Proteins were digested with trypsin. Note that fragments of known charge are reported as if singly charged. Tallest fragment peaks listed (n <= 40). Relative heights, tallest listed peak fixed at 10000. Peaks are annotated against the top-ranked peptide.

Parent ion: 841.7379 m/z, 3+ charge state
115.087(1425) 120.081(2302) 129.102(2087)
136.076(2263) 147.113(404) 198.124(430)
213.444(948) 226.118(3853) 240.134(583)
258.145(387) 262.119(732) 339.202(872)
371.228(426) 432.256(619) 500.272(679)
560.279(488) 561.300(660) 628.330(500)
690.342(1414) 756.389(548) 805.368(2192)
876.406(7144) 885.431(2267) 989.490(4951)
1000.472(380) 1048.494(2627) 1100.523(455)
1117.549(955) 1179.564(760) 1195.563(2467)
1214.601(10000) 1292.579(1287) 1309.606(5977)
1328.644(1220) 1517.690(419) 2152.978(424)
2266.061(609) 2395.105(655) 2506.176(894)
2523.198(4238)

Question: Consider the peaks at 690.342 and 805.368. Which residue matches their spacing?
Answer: Observed difference: 115.026. Matching residue: aspartate (D). Residue mass: 115.027.

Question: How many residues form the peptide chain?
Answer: Its length is 20 residues.

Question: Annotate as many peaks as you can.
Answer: 1214.601 -> y10, 876.406 -> y7, 1309.606 -> b10, 989.490 -> y8, 2523.198 -> prec, 226.118 -> int. PQ, 1048.494 -> b8, 1195.563 -> b9, 120.081 -> Imm-F, 885.431 -> b7, 136.076 -> Imm-Y, 805.368 -> y6, 129.102 -> y1-H2O, 690.342 -> y5, 1292.579 -> b10-NH3, 1328.644 -> y11, 1117.549 -> y9, 339.202 -> int. PQI, 262.119 -> int. FN, 500.272 -> b4, 561.300 -> y4, 2395.105 -> y19, 432.256 -> y3, 2266.061 -> y18, 240.134 -> b2-H2O, 756.389 -> b6, 628.330 -> b5, 1100.523 -> y9-NH3, 198.124 -> int. PQ-CO, 371.228 -> b3, 2152.978 -> y17, 1517.690 -> b12-NH3, 147.113 -> y1, 258.145 -> b2

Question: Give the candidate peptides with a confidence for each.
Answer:
  KELEQQEYFNPQIADEEREK (prob. 99%)

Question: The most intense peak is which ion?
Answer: Ion: y10. m/z: 1214.601. Corresponds to the last 10 residues (PQIADEEREK), charge 1+.

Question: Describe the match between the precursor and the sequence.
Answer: Calc. m/z 841.7381, error -0.3 ppm.

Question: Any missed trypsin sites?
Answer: The sequence shows 2: after K1 and R18.